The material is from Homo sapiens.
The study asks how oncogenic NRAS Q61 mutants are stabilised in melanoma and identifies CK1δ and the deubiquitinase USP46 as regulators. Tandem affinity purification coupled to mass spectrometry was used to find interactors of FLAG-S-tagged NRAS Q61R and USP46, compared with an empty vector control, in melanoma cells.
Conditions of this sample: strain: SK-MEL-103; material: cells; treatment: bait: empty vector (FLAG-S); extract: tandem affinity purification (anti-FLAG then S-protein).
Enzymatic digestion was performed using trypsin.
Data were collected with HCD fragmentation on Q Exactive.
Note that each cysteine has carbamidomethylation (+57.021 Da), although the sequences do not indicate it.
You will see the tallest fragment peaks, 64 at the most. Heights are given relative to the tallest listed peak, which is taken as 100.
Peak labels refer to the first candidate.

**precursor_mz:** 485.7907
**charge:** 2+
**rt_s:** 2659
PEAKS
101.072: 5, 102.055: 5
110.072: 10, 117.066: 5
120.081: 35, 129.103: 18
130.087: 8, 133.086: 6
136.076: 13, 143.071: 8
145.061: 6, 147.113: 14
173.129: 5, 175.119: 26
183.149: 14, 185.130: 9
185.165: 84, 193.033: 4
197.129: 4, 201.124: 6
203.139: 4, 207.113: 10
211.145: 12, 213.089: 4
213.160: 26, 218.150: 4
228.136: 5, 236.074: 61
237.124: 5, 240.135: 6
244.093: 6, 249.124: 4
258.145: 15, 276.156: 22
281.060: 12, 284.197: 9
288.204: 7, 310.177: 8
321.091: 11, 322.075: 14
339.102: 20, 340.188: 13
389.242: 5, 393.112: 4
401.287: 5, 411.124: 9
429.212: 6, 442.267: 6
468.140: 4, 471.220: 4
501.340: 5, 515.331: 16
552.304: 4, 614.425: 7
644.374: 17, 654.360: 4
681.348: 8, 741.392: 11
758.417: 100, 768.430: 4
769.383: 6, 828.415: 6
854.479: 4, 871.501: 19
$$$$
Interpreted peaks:
* 758.417 = y6
* 185.165 = a2
* 213.160 = b2
* 175.119 = y1
* 871.501 = y7
* 644.374 = y5
* 515.331 = y4
* 741.392 = y6-NH3
* 310.177 = b3-NH3
* 288.204 = y2
* 401.287 = y3
* 102.055 = E immonium
* 471.220 = LNEN internal
* 854.479 = y7-NH3
Leading candidate: VLNENLLR (confidence 99%)
Modified residues: none
Monoisotopic mass: 969.5607 Da
Mass error: +6.3 ppm
Intensity explained: 40%
Bond coverage: 7 of 7
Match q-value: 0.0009
Specificity: one end was not made by the enzyme